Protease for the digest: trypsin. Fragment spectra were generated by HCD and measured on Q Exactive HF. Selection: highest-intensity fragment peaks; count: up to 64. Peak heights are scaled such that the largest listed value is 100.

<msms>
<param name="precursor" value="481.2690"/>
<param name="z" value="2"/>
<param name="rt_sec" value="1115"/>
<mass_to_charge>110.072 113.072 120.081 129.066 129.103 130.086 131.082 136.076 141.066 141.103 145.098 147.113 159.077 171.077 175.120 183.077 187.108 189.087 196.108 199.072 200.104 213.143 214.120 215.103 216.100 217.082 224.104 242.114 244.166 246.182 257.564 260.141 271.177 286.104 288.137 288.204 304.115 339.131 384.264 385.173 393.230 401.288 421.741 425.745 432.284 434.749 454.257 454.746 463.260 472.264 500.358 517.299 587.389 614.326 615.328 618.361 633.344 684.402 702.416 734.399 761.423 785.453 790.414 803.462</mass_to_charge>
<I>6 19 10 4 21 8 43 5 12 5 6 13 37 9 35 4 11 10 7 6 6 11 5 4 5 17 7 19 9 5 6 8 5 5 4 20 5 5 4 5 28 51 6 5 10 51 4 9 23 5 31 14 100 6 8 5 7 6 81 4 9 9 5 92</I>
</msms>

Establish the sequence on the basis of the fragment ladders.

Precursor m/z 481.2690, charge 2+, neutral mass 960.523 Da.

y series, C-terminal end first, starting from the mass of water plus a proton (19.018):
y1 175.120: +156.102 = R
y2 288.204: +113.084 = L/I
y3 401.288: +113.084 = L/I
y4 500.358: +99.070 = V
y5 587.389: +87.031 = S
y6 702.416: +115.027 = D
y7 803.462: +101.046 = T
From: last y ion; to: whole peptide (MH+); difference: 158.07 = tentatively A + S, or G + T, order unknown

That gives [gap 158.07]TDSVLLR; these steps do not settle the rest. Mass does not tell L from I, so L stands for either.

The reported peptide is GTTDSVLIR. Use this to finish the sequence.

Gap 158.07 -> GT (158.069)
The peptide's calculated mass is 960.524 Da.

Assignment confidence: 99%
Peaks accounted for: 131.082 is a2; 141.066 is b2-H2O; 159.077 is b2; 175.120 is y1; 187.108 is internal SV; 189.087 is internal TD-CO; 199.072 is internal TD-H2O; 217.082 is internal TD; 242.114 is b3-H2O; 271.177 is y2-NH3; 286.104 is internal TDS-H2O; 288.204 is y2; 304.115 is internal TDS; 384.264 is y3-NH3; 393.230 is y7-H2O^2; 401.288 is y3; 472.264 is precursor-H2O^2; 500.358 is y4; 587.389 is y5; 684.402 is y6-H2O; 702.416 is y6; 785.453 is y7-H2O; 803.462 is y7